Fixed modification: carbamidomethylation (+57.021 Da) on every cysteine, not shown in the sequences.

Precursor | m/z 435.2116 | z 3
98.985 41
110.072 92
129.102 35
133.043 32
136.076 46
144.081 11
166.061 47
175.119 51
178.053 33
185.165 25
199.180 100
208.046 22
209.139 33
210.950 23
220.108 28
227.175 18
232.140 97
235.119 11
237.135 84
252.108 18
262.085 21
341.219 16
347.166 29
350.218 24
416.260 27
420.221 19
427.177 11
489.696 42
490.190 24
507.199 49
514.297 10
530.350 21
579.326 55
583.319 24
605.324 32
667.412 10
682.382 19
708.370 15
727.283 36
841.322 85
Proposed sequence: LIVHNGYCDGR (confident, 99%)
PTMs: only the fixed ones
Theoretical neutral mass: 1302.6139 Da
Mass error: -0.7 ppm
Backbone bonds with an ion: 8 of 10
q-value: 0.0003
Residues the ladder does not order: G6-Y7
Assigned peaks: 175.119 = y1 | 232.140 = y2 | 347.166 = y3 | 507.199 = y4 | 727.283 = y6 | 841.322 = y7 | 489.696 = y8^2 | 227.175 = b2 | 199.180 = a2 | 209.139 = int(VH-28) | 237.135 = int(VH) | 252.108 = int(HN) | 350.218 = int(IVH) | 110.072 = immonium H | 133.043 = immonium C(cam) | 136.076 = immonium Y

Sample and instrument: Organism of origin: Homo sapiens. Plasma proteomics of biologic-naive axial spondyloarthritis patients before and during treatment with the TNF inhibitor adalimumab, sampled at baseline, day 3-5, week 2 and week 14. Patients were classified as responders or non-responders by ASAS20 at week 14 to find markers of treatment effect and response. Sample conditions: material: depleted plasma; treatment: adalimumab; clinical group: axial spondyloarthritis, non-responder. Digestion of the proteins employed trypsin. Data were collected on Q Exactive HF.